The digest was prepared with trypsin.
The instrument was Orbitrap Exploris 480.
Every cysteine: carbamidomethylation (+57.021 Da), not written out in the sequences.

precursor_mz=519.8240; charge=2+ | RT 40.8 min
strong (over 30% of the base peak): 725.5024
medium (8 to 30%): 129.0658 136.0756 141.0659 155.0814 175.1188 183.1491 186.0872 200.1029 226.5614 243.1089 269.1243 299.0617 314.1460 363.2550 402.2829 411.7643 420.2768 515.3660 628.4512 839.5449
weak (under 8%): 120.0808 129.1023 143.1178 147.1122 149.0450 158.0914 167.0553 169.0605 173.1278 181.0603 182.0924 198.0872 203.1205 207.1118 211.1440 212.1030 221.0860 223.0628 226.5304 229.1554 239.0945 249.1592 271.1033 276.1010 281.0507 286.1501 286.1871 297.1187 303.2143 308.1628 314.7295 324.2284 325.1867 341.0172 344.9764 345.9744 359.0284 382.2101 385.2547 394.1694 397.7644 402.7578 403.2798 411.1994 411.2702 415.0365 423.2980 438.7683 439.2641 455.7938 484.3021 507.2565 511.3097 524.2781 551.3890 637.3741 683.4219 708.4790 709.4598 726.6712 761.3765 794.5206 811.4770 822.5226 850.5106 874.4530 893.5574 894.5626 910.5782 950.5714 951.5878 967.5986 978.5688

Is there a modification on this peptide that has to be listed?
Negative.

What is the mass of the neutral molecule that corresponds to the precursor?
1037.633 Da, from (m/z − 1.00728) × 2.

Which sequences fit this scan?
AGANPILVKR
Match confidence: secure

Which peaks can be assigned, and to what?
129.0658 b2
158.0914 y1-17
175.1188 y1
182.0924 b3-18
183.1491 internal PI-28
186.0872 internal AN
200.1029 b3
211.1440 internal PI
212.1030 internal NP
243.1089 internal GAN
286.1501 a4
286.1871 y2-17
297.1187 b4-17
303.2143 y2
314.1460 b4
314.7295 y5^2+
324.2284 internal PIL
325.1867 internal NPI
363.2550 y6^2+
385.2547 y3-17
394.1694 b5-17
402.2829 y3
411.1994 b5
411.7643 y7-17^2+
420.2768 y7^2+
423.2980 internal PILV
455.7938 y8^2+
484.3021 y9^2+
507.2565 b6-17
511.3097 p-17^2+
515.3660 y4
524.2781 b6
551.3890 internal PILVK
628.4512 y5
637.3741 b7
708.4790 y6-17
725.5024 y6
822.5226 y7-17
839.5449 y7
893.5574 y8-17
894.5626 y8-17 isotope
910.5782 y8
950.5714 y9-17
967.5986 y9

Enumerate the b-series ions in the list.
b2, b3, b4, b5, b6 and b7.